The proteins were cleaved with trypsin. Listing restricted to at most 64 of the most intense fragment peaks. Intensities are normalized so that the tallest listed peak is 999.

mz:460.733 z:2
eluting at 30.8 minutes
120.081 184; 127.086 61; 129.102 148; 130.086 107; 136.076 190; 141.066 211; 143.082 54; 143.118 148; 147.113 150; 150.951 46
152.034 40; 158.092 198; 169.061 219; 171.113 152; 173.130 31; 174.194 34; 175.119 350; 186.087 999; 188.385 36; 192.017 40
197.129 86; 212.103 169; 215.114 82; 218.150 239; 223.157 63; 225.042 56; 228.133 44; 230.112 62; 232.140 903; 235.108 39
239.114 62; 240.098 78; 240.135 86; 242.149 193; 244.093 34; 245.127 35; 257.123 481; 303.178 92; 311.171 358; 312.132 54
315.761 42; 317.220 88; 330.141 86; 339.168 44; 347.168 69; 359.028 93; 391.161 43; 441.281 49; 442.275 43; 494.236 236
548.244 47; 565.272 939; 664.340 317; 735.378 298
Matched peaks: 186.087 [b2] | 565.272 [y5] | 232.140 [y2] | 257.123 [b3] | 175.119 [y1] | 664.340 [y6] | 735.378 [y7] | 494.236 [y4] | 169.061 [b2-NH3] | 158.092 [a2] | 242.149 [internal AVA] | 120.081 [imm(F)] | 171.113 [internal AV] | 143.118 [internal AV-CO] | 330.141 [y3-NH3] | 215.114 [y2-NH3] | 240.098 [b3-NH3] | 347.168 [y3] | 239.114 [b3-H2O] | 548.244 [y5-NH3] | 339.168 [b4-NH3] | 391.161 [internal AFDG]
Peptide: ANAVAFDGR [very high]
Modified residues: none; Molecular formula: C39H61N13O13; Calculated mass: 919.4512 Da; Cleavages seen: 7 of 8; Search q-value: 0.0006; Organism: Salpingoeca rosetta; Residues the ladder does not order: A1-N2